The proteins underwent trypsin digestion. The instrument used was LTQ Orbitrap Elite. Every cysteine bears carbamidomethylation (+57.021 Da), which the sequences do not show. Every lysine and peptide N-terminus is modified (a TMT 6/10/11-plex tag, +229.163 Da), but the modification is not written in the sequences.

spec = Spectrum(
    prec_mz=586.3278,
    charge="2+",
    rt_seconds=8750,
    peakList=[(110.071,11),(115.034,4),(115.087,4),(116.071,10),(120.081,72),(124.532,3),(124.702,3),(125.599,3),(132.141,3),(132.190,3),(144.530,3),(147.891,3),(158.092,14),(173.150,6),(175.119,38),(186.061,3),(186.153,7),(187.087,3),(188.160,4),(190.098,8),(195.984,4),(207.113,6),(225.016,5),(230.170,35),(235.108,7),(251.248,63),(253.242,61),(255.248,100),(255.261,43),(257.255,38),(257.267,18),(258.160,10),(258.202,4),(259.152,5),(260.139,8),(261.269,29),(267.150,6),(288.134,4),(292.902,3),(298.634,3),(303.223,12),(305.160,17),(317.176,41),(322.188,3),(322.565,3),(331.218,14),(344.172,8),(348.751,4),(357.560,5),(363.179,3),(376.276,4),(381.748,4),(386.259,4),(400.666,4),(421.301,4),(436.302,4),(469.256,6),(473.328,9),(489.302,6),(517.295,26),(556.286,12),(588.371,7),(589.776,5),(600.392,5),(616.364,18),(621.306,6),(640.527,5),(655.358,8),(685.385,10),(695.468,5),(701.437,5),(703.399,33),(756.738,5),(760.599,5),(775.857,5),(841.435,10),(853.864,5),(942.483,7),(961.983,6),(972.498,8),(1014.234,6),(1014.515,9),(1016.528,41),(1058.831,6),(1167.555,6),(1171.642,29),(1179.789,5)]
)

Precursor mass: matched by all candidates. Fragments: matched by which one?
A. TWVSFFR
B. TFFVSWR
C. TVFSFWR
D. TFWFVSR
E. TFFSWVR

The peptide is TWVSFFR (A). b and y ions that find a matching peak: 10 for A, 3 for B, 3 for C, 3 for D and 3 for E.

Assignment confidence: 0.99
Peak identities:
imm F: 120.081
y1-NH3: 158.092
y1: 175.119
tag ion: 230.170
a1: 303.223
y2-NH3: 305.160
y2: 322.188
b1: 331.218
y3: 469.256
a2: 489.302
b2: 517.295
y4: 556.286
a3: 588.371
b3: 616.364
y5: 655.358
b4-H2O: 685.385
b4: 703.399
y6: 841.435
parent: 1171.642